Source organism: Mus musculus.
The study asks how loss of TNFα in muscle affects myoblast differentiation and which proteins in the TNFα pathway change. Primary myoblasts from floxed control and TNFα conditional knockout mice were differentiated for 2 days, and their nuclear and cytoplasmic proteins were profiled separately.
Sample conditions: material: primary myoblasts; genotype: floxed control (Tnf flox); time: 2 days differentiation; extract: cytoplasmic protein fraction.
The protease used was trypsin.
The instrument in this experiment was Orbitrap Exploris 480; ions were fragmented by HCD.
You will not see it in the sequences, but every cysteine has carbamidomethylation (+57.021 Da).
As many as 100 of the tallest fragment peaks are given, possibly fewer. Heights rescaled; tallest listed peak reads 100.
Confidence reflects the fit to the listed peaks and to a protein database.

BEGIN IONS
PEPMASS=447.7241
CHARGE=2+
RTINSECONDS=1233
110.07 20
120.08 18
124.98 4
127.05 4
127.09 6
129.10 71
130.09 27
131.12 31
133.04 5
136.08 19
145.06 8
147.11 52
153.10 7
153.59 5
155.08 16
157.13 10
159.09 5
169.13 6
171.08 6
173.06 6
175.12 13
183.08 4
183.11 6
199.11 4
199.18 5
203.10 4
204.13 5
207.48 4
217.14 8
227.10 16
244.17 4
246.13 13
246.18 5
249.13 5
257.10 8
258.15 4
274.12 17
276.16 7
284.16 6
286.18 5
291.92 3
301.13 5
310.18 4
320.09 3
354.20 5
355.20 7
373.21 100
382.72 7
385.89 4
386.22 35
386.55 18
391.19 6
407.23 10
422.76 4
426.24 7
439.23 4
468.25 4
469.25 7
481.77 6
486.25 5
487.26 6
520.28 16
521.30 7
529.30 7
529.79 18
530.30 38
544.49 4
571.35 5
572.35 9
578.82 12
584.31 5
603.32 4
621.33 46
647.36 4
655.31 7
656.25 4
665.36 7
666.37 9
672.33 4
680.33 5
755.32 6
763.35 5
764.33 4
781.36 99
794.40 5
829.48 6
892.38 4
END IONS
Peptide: ICTFPEK, probability 99%
Modified residues: only the fixed ones
Formula: C40H63N9O12S
Theoretical neutral mass: 893.4317 Da
Bonds covered: 6 of 6
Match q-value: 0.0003
From protein: Protein FAM91A1 (Fam91a1, Q3UVG3)
Taxon: Mus musculus
Explained peaks: 120.08 imm. F, 129.10 y1-18, 130.09 y1-17, 133.04 imm. C(cam), 147.11 y1, 199.11 PE-28 internal, 227.10 PE internal, 246.13 a2, 258.15 y2-18, 274.12 b2, 276.16 y2, 355.20 y3-18, 373.21 y3, 520.28 y4, 603.32 y5-18, 621.33 y5, 764.33 y6-17, 781.36 y6